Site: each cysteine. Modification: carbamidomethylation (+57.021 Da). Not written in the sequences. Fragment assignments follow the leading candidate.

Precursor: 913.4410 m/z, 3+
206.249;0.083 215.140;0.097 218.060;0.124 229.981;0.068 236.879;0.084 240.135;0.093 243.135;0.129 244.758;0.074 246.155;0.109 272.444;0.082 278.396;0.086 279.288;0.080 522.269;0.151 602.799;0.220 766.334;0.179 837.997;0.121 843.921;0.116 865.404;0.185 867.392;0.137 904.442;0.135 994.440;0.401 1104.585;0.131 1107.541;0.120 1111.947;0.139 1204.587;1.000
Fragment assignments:
- y2 +AR, 246.16
- y4 +FE, 522.27
- y6 +ED, 766.33
- y7 +V, 865.40
- y8 +E, 994.44
- y9 +I, 1107.54
- y10 +P, 1204.59
- y10++, 602.80
- b2 +LE, 243.14
- a2, 215.14
Putative peptide: LEETLDFSEVELEPIEVEDFEAR
Est. probability: 90%
Molecular formula: C121H184N26O46
Calculated mass: 2737.2858 Da
Precursor mass error: +5.6 ppm
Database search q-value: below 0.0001
Protein: E3 ubiquitin-protein ligase AMFR (Amfr, Q9R049)
Position in protein: 545-567
Residues whose order the peaks leave open: L1-E2, E3-E13, E18-D19, F20-E21, A22-R23

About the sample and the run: The sample analysed here came from Mus musculus. Experimental condition: strain: A20; tumor type: B cell lymphoma; extract: membrane-enriched fraction. Enzymatic digestion was performed using trypsin. Mass spectrometer Q Exactive, fragmentation HCD.